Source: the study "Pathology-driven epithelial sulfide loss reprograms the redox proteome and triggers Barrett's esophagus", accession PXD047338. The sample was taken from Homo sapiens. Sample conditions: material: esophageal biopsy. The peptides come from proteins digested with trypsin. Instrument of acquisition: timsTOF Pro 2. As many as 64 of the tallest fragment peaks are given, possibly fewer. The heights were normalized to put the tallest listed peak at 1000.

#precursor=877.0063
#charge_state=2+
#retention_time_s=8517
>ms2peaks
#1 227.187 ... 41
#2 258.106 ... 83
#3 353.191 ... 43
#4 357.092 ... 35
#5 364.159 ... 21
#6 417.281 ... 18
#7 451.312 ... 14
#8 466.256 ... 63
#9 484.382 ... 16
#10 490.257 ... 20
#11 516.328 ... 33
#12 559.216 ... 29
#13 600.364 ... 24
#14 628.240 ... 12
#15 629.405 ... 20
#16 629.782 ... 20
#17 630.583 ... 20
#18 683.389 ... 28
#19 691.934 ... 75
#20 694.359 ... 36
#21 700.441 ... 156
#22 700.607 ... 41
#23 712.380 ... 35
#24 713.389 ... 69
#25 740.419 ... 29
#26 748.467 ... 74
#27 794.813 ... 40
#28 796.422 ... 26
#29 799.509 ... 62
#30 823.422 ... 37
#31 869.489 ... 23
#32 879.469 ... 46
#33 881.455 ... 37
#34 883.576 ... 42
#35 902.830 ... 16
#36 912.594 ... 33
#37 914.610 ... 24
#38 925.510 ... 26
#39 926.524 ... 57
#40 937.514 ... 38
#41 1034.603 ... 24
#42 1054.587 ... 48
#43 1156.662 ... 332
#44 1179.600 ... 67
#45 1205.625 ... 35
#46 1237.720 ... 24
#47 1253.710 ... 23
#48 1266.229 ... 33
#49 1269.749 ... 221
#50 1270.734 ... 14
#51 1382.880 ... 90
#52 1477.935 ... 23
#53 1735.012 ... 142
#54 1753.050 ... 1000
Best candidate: EQLLLDELVALVNKR [very high, 99%]
Theoretical neutral mass: 1752.0145 Da
Mass error: -9.4 ppm
Matched intensity: 32%
Bond coverage: 9 of 14
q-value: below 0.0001
From protein: EH domain-binding protein 1 (EHBP1, Q8NDI1)
Protein positions: 1175-1189
Organism: Homo sapiens
Annotated peaks: 1156.662 is y10 | 1269.749 is y11 | 700.441 is y6 | 258.106 is b2 | 748.467 is y13^2 | 466.256 is b4-H2O | 799.509 is y7 | 823.422 is b7-H2O | 712.380 is b6 | 516.328 is y4 | 912.594 is y8 | 1237.720 is b11 | 629.405 is y5